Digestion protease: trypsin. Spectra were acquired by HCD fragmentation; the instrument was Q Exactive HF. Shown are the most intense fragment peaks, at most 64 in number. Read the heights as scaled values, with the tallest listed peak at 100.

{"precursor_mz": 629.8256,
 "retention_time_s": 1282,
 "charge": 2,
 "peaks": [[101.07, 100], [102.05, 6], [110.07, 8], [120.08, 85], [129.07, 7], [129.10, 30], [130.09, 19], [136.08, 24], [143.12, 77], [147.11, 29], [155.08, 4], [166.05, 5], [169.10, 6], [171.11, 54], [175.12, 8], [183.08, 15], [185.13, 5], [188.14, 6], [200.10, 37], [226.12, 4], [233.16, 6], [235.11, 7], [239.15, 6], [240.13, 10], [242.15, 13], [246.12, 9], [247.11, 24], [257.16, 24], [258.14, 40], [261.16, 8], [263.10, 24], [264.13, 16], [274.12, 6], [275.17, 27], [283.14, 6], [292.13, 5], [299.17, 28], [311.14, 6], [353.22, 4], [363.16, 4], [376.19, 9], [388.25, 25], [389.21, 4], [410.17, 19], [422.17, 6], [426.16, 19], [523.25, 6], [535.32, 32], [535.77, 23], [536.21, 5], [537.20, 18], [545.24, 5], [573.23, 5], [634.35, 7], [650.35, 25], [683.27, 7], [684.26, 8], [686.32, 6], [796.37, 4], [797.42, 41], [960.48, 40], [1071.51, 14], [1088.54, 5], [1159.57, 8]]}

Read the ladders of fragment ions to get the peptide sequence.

The precursor sits at m/z 629.8256 with charge 2+, so the neutral mass is 1257.637 Da.

y series, C-terminal residue first, counted from water plus a proton (19.018):
y1 147.11: +128.09 = K
y2 275.17: +128.06 = Q
y3 388.25: +113.08 = L/I
y4 535.32: +147.07 = F
y5 650.35: +115.03 = D
y6 797.42: +147.07 = F
y7 960.48: +163.06 = Y
y8 1088.54: +128.06 = Q
y9 1159.57: +71.03 = A
MH+ minus the last y ion: 99.07 = V

b series, read from the N-terminus, beginning at a proton (1.007):
b2 171.11: +170.10 = a mass that would fit A + V, or G + L/I
b3 299.17: +128.06 = Q

So the match is VAQYFDFLQK, and its mass works out to 1257.639 Da. The ladders do not distinguish L from I.

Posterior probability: 0.99
Marked peaks:
147.11 → y1
275.17 → y2
388.25 → y3
535.32 → y4
650.35 → y5
797.42 → y6
960.48 → y7
1088.54 → y8
1159.57 → y9
171.11 → b2
299.17 → b3
129.10 → y1-H2O
130.09 → y1-NH3
257.16 → y2-H2O
258.14 → y2-NH3
1071.51 → y8-NH3
535.77 → y8-H2O^2
143.12 → a2
200.10 → int(AQ)
233.16 → int(FL-CO)
235.11 → int(FD-CO)
242.15 → int(LQ)
261.16 → int(FL)
263.10 → int(FD)
264.13 → int(QY-CO)
283.14 → int(YF-CO)
292.13 → int(QY)
311.14 → int(YF)
363.16 → int(AQY)
376.19 → int(DFL)
389.21 → int(FLQ)
410.17 → int(FDF)
426.16 → int(YFD)
523.25 → int(FDFL)
573.23 → int(YFDF)
101.07 → imm Q
120.08 → imm F
136.08 → imm Y